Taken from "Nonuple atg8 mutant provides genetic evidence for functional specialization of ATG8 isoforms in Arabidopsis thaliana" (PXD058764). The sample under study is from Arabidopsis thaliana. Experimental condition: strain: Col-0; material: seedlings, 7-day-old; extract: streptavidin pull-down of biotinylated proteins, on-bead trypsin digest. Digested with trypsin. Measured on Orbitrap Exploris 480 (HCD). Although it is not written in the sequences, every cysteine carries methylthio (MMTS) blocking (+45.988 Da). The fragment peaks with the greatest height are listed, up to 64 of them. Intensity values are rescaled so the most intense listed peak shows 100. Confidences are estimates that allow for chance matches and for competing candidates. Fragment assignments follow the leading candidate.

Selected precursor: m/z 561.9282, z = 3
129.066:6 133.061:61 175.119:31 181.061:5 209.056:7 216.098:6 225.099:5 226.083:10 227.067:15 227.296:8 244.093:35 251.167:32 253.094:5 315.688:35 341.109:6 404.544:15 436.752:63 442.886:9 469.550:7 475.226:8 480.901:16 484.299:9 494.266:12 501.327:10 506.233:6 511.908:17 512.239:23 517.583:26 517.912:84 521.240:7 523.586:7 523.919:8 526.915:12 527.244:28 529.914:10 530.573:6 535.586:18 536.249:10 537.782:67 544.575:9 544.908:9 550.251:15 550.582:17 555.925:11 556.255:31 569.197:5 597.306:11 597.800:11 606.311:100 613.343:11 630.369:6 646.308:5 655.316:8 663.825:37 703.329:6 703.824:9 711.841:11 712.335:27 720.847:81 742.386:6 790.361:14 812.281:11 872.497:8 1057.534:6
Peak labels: y(1) = 175.12 | a(2) = 216.10 | internal HS = 225.10 | b(2)-H2O = 226.08 | b(2)-NH3 = 227.07 | b(2) = 244.09 | y(4)++ = 251.17 | internal DH = 253.09 | y(5)++ = 315.69 | b(3)-NH3 = 341.11 | y(7)++ = 436.75 | y(11)+++ = 442.89 | y(12)+++ = 480.90 | y(4)-NH3 = 484.30 | y(8)++ = 494.27 | y(4) = 501.33 | y(13)+++ = 523.59 | y(13)+++ isotope = 523.92 | y(9)++ = 537.78 | parent-H2O+++ = 555.93 | parent-NH3+++ = 556.26 | y(10)-H2O++ = 597.31 | y(10)-NH3++ = 597.80 | y(10)++ = 606.31 | y(5)-NH3 = 613.34 | y(5) = 630.37 | y(11)-NH3++ = 655.32 | y(11)++ = 663.83 | y(12)-H2O++ = 711.84 | y(12)-NH3++ = 712.34 | y(12)++ = 720.85 | y(6)-NH3 = 742.39 | b(7) = 812.28 | y(7) = 872.50 | y(9)-NH3 = 1057.53
Shortlist:
* DQNDHSDLEEGIRR (99%)
Elemental formula: C66H106N24O28 | Explained intensity: 63% | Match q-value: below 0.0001 | Neutral mass: 1682.763 Da